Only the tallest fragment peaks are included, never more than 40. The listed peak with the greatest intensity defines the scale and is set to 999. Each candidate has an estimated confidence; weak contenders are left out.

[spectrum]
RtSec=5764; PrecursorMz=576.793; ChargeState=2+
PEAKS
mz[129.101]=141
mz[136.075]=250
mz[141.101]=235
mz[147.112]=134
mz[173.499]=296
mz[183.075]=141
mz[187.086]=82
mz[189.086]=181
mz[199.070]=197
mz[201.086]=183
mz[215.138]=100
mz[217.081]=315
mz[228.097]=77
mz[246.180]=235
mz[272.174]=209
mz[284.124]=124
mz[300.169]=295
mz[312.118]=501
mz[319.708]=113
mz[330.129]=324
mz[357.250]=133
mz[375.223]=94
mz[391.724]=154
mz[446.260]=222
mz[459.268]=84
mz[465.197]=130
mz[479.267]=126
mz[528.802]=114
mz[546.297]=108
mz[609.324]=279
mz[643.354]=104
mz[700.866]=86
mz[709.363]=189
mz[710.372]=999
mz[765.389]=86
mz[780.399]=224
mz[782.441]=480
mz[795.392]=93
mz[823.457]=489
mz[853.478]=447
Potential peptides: {"(ac)-ASEITYAEVK": "99%"}
Elemental formula: C51H81N11O19 | Theoretical neutral mass: 1151.5710 Da | Explained intensity: 56% | Bonds covered: 8 of 9 | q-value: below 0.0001
Ions assigned: y6 (710.372) | b3-H2O (312.118) | y7 (823.457) | b3 (330.129) | internal-SE (217.081) | y5 (609.324) | Y immonium (136.075) | y2 (246.180) | y4 (446.260) | internal-SE-H2O (199.070) | b2 (201.086) | internal-SE-CO (189.086) | b2-H2O (183.075) | y1-H2O (129.101) | y1 (147.112) | internal-TYAE (465.197) | internal-IT (215.138) | y3 (375.223)

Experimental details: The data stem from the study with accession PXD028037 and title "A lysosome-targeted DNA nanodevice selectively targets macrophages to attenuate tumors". Sample: Mus musculus. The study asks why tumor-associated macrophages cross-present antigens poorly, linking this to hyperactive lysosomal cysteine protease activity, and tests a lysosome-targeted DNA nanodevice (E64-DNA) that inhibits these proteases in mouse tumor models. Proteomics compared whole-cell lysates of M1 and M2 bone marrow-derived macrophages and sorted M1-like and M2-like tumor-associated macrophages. The proteins had been digested by trypsin. Fragment spectra were generated by HCD and measured on Orbitrap Fusion Lumos.